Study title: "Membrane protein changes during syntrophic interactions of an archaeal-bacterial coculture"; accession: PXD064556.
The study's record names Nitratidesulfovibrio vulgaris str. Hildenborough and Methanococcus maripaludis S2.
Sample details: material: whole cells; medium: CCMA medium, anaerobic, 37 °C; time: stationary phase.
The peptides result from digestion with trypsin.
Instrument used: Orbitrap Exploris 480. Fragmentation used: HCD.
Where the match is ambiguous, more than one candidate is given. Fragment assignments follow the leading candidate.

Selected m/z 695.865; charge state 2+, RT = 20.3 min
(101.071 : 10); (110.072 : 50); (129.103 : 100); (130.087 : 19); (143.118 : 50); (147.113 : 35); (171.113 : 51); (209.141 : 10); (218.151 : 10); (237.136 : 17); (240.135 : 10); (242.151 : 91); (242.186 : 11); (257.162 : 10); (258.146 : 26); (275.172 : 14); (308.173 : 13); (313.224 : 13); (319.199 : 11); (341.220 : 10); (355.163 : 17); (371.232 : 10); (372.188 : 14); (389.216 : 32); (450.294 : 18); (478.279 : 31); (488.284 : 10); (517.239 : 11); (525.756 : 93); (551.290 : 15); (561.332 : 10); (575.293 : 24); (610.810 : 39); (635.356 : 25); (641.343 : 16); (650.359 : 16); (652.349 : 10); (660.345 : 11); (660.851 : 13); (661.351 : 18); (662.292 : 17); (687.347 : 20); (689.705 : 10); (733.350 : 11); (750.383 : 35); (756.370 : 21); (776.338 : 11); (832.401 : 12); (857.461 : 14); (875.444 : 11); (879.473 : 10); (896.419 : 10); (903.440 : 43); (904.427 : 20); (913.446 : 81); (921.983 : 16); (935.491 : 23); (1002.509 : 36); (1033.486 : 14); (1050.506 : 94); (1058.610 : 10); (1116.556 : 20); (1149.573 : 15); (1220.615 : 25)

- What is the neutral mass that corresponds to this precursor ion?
  A neutral mass of 1389.715 Da follows from (m/z − 1.00728) × 2.

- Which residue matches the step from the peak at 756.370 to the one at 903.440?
  A difference of 147.070 is observed; it matches phenylalanine (F), residue mass 147.068.

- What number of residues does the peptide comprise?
  12 residues.

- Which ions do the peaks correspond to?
  y1+ +K 147.113 | y2+ +Q 275.172 | y3+ +N 389.216 | y4+ +V 488.284 | y5+ +F 635.356 | y6+ +D 750.383 | y7+ +Y 913.446 | y8+ +H 1050.506 | y8++ 525.756 | y9+ +V 1149.573 | y9++ 575.293 | y10+ +A 1220.615 | y10++ 610.810 | y11++ +V 660.345 | b2+ +AV 171.113 | b3+ +A 242.151 | b4+ +V 341.220 | b5+ +H 478.279 | b6+ +Y 641.343 | b7+ +D 756.370 | b8+ +F 903.440 | b9+ +V 1002.509 | b10+ +N 1116.556 | y1-H2O+ 129.103 | y1-NH3+ 130.087 | y2-H2O+ 257.162 | y2-NH3+ 258.146 | y3-NH3+ 372.188 | y6-NH3+ 733.350 | y7-NH3+ 896.419 | y8-NH3+ 1033.486 | y8-NH3++ 517.239 | a2+ 143.118 | a4+ 313.224 | a8+ 875.444 | precursor-NH3++ 687.347 | int. VH-CO 209.141 | int. VH 237.136 | int. AVH 308.173 | imm Q 101.071 | imm H 110.072 | y11++ M+1 660.851 | y11++ M+2 661.351

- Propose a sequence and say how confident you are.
  1) AVAVHYDFVNQK 0.99
Probably co-isolated: LKEHVEKGNLGDIVTMTAK, 3+, precursor 695.05. Ions: y2+ 218.151 | b2+ 242.186 | y3+ 319.199 | b3+ 371.232 | y5+ 551.290 | y6+ 650.359 | y9+ 935.491